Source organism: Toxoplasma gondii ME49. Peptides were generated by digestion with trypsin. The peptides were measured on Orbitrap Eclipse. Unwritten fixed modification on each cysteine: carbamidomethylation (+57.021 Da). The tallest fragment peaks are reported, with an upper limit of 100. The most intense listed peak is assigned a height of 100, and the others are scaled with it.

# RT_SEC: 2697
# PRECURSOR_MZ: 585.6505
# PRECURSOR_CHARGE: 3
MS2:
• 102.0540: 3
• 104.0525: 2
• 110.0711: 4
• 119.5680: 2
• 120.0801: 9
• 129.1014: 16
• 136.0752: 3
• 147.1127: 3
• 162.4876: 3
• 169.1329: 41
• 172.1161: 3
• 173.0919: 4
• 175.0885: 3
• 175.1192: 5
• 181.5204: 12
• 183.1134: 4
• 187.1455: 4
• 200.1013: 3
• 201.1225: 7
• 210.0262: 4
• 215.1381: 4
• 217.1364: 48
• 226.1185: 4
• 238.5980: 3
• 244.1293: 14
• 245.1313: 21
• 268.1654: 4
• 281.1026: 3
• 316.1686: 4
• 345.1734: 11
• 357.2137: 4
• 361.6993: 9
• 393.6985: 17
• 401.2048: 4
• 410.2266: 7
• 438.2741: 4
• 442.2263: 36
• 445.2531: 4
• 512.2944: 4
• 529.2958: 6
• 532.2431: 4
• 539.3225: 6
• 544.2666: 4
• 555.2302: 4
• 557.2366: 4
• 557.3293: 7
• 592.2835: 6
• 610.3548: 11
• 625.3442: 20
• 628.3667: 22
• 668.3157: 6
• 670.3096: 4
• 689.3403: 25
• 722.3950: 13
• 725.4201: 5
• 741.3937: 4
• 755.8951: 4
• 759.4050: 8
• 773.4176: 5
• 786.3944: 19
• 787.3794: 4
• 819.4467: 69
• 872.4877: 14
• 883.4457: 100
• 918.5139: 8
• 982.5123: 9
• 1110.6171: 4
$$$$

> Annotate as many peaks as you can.
104.0525 = Imm-M; 173.0919 = int(AT); 175.1192 = y1; 187.1455 = int(TL-CO); 200.1013 = int(AQ); 215.1381 = int(TL); 217.1364 = a2; 244.1293 = int(DK); 245.1313 = b2; 316.1686 = b3; 345.1734 = y6(2+); 357.2137 = int(LDK); 361.6993 = y7-CH4SO(2+); 393.6985 = y7(2+); 401.2048 = int(ATLD); 410.2266 = y8-CH4SO(2+); 442.2263 = y8(2+); 445.2531 = y4; 512.2944 = b5-H2O; 592.2835 = y5; 625.3442 = y6-CH4SO; 689.3403 = y6; 722.3950 = y7-CH4SO; 755.8951 = y14(2+); 773.4176 = b7; 786.3944 = y7; 819.4467 = y8-CH4SO; 872.4877 = b8; 883.4457 = y8; 918.5139 = y9-CH4SO; 982.5123 = y9; 1110.6171 = y10

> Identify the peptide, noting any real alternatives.
IMATLDKVPPPM[+15.9949]AAQR (99%)